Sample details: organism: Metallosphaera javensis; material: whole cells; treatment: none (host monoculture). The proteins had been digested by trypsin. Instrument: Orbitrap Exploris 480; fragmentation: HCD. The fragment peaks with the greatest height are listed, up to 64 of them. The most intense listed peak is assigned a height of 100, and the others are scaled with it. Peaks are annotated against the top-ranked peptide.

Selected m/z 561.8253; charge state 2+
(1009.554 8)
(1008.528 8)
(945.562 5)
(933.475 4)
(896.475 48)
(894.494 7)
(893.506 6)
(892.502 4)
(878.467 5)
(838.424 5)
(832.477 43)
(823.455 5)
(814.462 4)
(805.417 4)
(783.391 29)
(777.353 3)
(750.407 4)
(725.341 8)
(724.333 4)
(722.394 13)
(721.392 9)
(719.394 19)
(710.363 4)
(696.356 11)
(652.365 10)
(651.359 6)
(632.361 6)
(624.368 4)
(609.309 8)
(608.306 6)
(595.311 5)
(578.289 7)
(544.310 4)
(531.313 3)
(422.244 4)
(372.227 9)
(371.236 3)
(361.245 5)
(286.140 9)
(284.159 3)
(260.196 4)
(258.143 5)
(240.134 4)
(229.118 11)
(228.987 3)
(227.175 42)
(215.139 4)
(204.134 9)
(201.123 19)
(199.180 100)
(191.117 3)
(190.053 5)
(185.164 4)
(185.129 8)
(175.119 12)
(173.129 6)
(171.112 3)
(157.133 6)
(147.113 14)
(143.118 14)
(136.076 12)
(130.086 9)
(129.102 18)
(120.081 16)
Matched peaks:
  199.18 a2
  896.48 y8
  832.48 y8-CH4SO
  227.18 b2
  783.39 y7
  719.39 y7-CH4SO
  201.12 LS internal
  129.10 y1-H2O
  147.11 y1
  696.36 y6
  130.09 y1-NH3
  1009.55 y9
  578.29 y5-NH3
  632.36 y6-CH4SO
  173.13 LS-CO internal
  595.31 y5
  878.47 y8-H2O
  945.56 y9-CH4SO
  361.25 y3
  260.20 y2
  215.14 TL internal
  531.31 y5-CH4SO
Potential peptides:
1. IILSTSM[Oxidation]TLK (0.99)
Mods: oxidation on M7
Mass error: -0.5 ppm
Intensity explained: 60%
Bonds covered: 8 of 9